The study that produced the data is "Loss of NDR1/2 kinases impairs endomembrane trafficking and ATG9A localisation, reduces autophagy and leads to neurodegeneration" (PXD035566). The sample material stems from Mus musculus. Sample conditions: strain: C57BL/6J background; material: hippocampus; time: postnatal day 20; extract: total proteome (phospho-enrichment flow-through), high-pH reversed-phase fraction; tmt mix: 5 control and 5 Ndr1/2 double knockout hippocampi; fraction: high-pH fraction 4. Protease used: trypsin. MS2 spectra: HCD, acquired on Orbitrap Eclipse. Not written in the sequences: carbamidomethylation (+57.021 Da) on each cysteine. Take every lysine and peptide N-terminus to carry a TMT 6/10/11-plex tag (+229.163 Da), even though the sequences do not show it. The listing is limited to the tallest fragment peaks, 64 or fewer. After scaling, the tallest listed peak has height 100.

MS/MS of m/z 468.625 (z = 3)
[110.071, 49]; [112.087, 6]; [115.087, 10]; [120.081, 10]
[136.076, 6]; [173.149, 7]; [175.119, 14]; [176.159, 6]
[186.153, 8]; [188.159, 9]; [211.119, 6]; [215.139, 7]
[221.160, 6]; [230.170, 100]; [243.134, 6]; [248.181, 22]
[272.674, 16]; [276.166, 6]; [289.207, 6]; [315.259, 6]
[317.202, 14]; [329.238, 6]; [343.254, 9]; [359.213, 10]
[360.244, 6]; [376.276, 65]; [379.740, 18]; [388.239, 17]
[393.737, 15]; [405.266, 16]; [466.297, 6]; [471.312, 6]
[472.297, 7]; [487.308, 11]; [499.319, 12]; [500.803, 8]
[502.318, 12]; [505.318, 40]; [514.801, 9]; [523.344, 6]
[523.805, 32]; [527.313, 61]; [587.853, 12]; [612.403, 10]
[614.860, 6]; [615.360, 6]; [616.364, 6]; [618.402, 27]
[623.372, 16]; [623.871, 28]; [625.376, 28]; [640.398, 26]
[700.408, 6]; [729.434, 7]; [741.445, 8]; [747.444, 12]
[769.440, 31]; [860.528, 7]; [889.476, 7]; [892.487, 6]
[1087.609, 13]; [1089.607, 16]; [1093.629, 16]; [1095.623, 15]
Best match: SARLELEK, probability 0.99
Mods: only the fixed ones; Calculated mass: 1402.8550 Da; Share of listed intensity explained: 48%; Backbone bonds with an ion: 7 of 7; From protein: Coiled-coil domain-containing protein 127 (Ccdc127, Q3TC33); Position in protein: 181-188; Precursor neutral mass: 1402.853 Da; Residues whose order the peaks leave open: none
What each peak is:
whole tag 230.17
y1 376.28
b3-NH3 527.31
y2 505.32
b5-NH3 769.44
y3 618.40
b4-NH3 640.40
b2 388.24
b3 2+ 272.67
b5 2+ 393.74
b1 317.20
y4 747.44
y2-H2O 487.31
b7 2+ 514.80
y5 860.53
y4-H2O 729.43
immonium R-NH3 112.09
a1 289.21
a2 360.24